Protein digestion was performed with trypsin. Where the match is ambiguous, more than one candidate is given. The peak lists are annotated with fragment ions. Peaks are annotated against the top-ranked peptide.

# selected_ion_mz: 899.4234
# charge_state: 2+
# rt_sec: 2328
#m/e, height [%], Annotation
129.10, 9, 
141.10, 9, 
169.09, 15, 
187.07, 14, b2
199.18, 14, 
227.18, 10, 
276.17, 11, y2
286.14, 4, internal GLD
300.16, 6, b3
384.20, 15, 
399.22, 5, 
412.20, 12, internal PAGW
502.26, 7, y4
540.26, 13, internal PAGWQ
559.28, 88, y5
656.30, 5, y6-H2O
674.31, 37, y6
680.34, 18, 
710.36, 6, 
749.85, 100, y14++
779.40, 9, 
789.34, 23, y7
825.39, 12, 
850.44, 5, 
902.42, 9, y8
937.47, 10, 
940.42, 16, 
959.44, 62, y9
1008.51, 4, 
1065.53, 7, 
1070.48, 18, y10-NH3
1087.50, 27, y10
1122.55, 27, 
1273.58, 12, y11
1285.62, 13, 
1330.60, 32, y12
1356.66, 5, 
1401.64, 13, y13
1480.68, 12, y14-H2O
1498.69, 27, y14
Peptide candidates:
  EGIPAGWQGLDN[Deamidated]GPETR 0.99
Modified residues: deamidation on N12 | Theoretical neutral mass: 1796.8329 Da | Intensity explained: 72% | Neutral mass: 1796.832 Da